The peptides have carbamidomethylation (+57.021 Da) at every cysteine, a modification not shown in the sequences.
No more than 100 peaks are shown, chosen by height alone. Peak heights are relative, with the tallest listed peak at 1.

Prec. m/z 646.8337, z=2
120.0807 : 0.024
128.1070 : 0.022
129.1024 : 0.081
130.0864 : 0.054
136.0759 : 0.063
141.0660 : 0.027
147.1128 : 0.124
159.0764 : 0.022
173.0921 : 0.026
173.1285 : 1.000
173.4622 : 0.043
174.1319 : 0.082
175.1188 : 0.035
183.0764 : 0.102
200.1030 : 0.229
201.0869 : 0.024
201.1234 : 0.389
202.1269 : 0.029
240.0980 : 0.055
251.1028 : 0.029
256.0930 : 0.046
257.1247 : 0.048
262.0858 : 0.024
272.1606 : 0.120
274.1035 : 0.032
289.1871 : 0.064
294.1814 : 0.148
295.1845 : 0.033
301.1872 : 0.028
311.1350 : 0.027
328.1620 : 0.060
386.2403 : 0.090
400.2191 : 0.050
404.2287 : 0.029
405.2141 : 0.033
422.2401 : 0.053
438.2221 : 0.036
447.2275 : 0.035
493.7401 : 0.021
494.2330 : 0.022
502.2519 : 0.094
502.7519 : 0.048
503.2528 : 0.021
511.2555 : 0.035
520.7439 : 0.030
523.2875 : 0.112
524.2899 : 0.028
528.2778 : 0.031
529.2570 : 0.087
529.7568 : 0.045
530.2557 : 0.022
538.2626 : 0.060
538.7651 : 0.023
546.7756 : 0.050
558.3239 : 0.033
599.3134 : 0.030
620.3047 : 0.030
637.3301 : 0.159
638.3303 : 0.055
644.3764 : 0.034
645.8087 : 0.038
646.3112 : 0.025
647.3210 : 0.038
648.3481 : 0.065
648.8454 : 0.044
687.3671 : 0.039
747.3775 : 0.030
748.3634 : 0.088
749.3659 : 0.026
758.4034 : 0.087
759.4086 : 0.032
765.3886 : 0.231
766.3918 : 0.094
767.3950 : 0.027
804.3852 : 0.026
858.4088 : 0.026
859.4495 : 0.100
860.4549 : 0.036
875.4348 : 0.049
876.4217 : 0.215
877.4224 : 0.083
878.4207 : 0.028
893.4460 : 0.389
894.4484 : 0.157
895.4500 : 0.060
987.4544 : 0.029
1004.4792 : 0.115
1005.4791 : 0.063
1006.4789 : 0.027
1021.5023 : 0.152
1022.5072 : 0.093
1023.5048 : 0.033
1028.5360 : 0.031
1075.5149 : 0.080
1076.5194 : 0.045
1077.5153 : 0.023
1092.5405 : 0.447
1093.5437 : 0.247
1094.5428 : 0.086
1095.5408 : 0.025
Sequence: SIAQQQNTQFK
Estimated probability: 0.99
Runners-up: none found
Share of listed intensity explained: 79%
Bonds covered: 9 of 10
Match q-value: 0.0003
Residues whose order the peaks leave open: S1-I2
Ion assignments:
imm F	120.0807
y1-H2O	129.1024
y1-NH3	130.0864
y1	147.1128
a2	173.1285
a2+i	174.1319
internal AQ	200.1030
b2	201.1234
b2+i	202.1269
internal QQ	257.1247
b3	272.1606
y2	294.1814
y2+i	295.1845
internal AQQ	328.1620
b4	400.2191
y3-H2O	404.2287
y3-NH3	405.2141
y3	422.2401
y7-H2O^2	438.2221
y7^2	447.2275
y8-H2O^2	502.2519
y8-H2O^2+i	502.7519
y8-H2O^2+2i	503.2528
y8^2	511.2555
y4	523.2875
y4+i	524.2899
b5	528.2778
y9-NH3^2	538.2626
y9-NH3^2+i	538.7651
y9^2	546.7756
y5-NH3	620.3047
y5	637.3301
y5+i	638.3303
y6-H2O	747.3775
y6-NH3	748.3634
y6-NH3+i	749.3659
y6	765.3886
y6+i	766.3918
y6+2i	767.3950
y7-H2O	875.4348
y7-NH3	876.4217
y7-NH3+i	877.4224
y7-NH3+2i	878.4207
y7	893.4460
y7+i	894.4484
y7+2i	895.4500
y8-NH3	1004.4792
y8-NH3+i	1005.4791
y8-NH3+2i	1006.4789
y8	1021.5023
y8+i	1022.5072
y8+2i	1023.5048
y9-NH3	1075.5149
y9-NH3+i	1076.5194
y9-NH3+2i	1077.5153
y9	1092.5405
y9+i	1093.5437
y9+2i	1094.5428
y9+3i	1095.5408

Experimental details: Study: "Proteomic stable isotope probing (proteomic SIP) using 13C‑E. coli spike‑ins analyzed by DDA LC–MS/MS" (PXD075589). The sample: organism: mouse gut microbiome with Escherichia coli spike-in; material: feces peptides spiked with E. coli peptides; treatment: 13C-labeled E. coli peptide spike-in; dose: 2 atom% 13C. Digested with trypsin. Spectra from Orbitrap Fusion, fragmentation method HCD.